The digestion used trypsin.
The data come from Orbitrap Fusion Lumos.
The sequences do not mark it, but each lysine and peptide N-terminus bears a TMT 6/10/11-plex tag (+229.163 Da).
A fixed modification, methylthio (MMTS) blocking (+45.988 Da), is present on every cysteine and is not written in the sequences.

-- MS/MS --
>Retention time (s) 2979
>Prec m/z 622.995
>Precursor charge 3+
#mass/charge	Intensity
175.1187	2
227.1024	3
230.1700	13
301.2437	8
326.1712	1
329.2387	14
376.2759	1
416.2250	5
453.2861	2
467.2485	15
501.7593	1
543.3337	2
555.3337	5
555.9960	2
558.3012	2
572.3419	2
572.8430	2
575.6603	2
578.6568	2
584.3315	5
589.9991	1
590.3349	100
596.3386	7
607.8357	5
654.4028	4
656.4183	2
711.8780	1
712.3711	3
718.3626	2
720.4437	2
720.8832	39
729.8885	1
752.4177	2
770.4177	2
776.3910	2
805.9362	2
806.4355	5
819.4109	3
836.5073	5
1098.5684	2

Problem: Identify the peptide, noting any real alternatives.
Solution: VPEVLS(ph)PTYRPSGR - 99%

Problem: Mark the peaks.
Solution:
175.1187  y1
227.1024  PE internal
230.1700  intact tag
301.2437  a1
326.1712  PEV internal
329.2387  b1
416.2250  y4
467.2485  y8++
501.7593  y9-H3PO4++
555.3337  b3
558.3012  y10-H3PO4++
590.3349  prec-H3PO4+++
607.8357  y11-H3PO4++
654.4028  b4
718.3626  y6-NH3
720.8832  y13-H3PO4++
819.4109  y7-NH3
836.5073  b6-H3PO4

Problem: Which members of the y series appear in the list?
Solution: y1, y4 and y8.

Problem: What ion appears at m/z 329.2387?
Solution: The signal at m/z 329.2387 corresponds to b1, namely the first residue (V), charge 1+.